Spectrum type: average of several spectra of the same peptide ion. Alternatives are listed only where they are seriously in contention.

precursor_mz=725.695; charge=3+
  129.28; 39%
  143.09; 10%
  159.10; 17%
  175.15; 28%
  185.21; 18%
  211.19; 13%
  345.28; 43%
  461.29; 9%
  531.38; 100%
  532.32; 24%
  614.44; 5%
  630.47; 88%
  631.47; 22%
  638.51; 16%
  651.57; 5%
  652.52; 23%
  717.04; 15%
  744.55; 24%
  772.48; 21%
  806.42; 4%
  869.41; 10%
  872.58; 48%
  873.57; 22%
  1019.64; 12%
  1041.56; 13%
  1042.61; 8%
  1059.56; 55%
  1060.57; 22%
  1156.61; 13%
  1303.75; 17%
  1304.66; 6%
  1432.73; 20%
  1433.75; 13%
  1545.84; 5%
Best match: SSLYLHAGDDPFELVADAVR 0.99
Formula: C97H147N25O32; Explained intensity: 82%
Matched peaks:
345.28	y3
531.38	y5
630.47	y6
872.58	y8
1019.64	y9
806.42	y15^2
772.48	b7
1059.56	b10
1156.61	b11
1303.75	b12
652.52	b12^2
1432.73	b13
717.04	b13^2
1545.84	b14
1041.56	b10-18
744.55	a7
175.15	b2 or y1
532.32	y5 isotope
631.47	y6 isotope
873.57	y8 isotope
1042.61	b10-18 isotope
1060.57	b10 isotope
1304.66	b12 isotope
1433.75	b13 isotope

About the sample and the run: Derived from Zea mays. Fragmentation mode: HCD. Fragment masses are of low resolution, good to about 0.5 m/z.